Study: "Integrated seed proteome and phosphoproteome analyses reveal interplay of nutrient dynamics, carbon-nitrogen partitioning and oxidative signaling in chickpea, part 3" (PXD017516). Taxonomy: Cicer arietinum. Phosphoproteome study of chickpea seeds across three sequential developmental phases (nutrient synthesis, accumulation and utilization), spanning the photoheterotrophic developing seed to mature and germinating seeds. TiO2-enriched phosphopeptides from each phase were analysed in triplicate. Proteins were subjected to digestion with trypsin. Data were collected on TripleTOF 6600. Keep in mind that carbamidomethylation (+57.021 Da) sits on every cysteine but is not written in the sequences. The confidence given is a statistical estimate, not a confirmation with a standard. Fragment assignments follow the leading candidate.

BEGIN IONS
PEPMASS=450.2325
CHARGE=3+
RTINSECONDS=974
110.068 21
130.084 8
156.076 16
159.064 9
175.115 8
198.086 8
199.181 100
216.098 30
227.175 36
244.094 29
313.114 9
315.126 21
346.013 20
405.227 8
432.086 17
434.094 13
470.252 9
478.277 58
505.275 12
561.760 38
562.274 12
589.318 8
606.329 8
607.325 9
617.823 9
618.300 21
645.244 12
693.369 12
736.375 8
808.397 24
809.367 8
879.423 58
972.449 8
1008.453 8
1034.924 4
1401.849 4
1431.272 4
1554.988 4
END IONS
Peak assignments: imm. H 110.068, y1-NH3 130.084, int SQ-H2O 198.086, a2 199.181, int SQ 216.098, b2 227.175, int NEA 315.126, b4 470.252, y4 478.277, y10^2 561.760, y5-NH3 589.318, y5 606.329, y11^2 618.300, y6 693.369, y7 808.397, y8 879.423, y9 1008.453
Plausible peptides:
1. LINEADSQPPHK (99%)
Molecular formula: C58H93N17O20 | Mass error: -1.9 ppm | Intensity explained: 68% | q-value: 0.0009 | Protein match: Uncharacterized protein LOC101493369 (LOC101493369, A0A1S2YUE4) | Location: 58-69 | Organism: Cicer arietinum | Residues whose order the peaks leave open: P9-K12